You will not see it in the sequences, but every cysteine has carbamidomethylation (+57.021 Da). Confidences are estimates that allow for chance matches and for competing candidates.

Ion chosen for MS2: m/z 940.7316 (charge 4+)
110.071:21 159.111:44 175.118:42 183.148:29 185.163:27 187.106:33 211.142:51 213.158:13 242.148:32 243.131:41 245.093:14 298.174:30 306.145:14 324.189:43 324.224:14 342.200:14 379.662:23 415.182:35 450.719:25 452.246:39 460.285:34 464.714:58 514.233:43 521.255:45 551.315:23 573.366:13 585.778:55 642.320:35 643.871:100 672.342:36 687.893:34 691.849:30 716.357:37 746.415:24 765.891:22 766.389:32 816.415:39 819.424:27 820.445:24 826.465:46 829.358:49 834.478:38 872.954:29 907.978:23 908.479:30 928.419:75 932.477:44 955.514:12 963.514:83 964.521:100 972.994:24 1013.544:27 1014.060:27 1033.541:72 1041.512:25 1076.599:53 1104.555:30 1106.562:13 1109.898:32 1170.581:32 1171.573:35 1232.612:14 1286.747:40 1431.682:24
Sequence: [Acetyl]-M[Oxidation]RHYEVM[Oxidation]VILDPDLEERSVSPLIENFLSVVR
Confidence in the match: about even, 60%
Other possibilities: none
Peak annotations:
| m/z | ion |
|---|---|
| 110.071 | Imm-H |
| 175.118 | y1 |
| 460.285 | y4 |
| 573.366 | y5 |
| 643.871 | y11^2+ |
| 834.478 | y7 |
| 963.514 | y8 |
| 964.521 | y8 isotope |
| 1076.599 | y9 |
| 1286.747 | y11 |

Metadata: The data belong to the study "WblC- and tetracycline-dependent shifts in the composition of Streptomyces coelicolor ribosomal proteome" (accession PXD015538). The sample derives from Streptomyces coelicolor A3(2). The sample: strain: A3(2); material: 70S ribosome fraction; genotype: wblC deletion mutant; treatment: tetracycline; dose: 0.25 µg/ml; time: 2 h. The digestion used trypsin. Spectra from Q Exactive, fragmentation method HCD.